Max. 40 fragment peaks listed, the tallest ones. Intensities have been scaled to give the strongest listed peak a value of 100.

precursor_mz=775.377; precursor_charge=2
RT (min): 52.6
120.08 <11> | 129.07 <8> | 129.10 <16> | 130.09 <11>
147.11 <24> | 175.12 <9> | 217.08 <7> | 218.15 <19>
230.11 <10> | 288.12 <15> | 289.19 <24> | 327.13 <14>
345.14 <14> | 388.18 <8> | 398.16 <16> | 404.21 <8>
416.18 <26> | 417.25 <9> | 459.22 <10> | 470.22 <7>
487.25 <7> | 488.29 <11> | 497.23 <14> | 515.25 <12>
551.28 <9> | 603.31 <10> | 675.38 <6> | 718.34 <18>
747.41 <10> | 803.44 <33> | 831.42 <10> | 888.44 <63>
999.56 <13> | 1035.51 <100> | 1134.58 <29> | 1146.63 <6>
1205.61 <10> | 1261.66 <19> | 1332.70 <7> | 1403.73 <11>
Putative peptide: GATN(deam)AVFGLDDAQAAK
Confidence in the match: 0.99
Runners-up: none
PTMs: deamidation on N4 | Chemical formula: C66H104N18O25 | Calculated monoisotopic mass: 1548.7420 Da | Matched intensity: 76% | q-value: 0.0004 | Neutral mass: 1548.739 Da
What each peak is:
| m/z | ion |
|---|---|
| 147.11 | y1 |
| 218.15 | y2 |
| 289.19 | y3 |
| 417.25 | y4 |
| 603.31 | y6 |
| 718.34 | y7 |
| 831.42 | y8 |
| 888.44 | y9 |
| 1035.51 | y10 |
| 1134.58 | y11 |
| 1205.61 | y12 |
| 129.07 | b2 |
| 230.11 | b3 |
| 345.14 | b4 |
| 416.18 | b5 |
| 515.25 | b6 |
| 129.10 | y1-H2O |
| 130.09 | y1-NH3 |
| 327.13 | b4-H2O |
| 398.16 | b5-H2O |
| 497.23 | b6-H2O |
| 388.18 | a5 |
| 487.25 | a6 |
| 217.08 | TN(deam) internal |
| 288.12 | ATN(deam) internal |
| 120.08 | immonium F |

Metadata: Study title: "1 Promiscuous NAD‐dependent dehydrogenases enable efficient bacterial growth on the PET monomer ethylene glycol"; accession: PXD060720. Source organism: Paracoccus denitrificans SD1. The proteins were cleaved with trypsin. MS/MS on Orbitrap Exploris 480, fragmentation by HCD.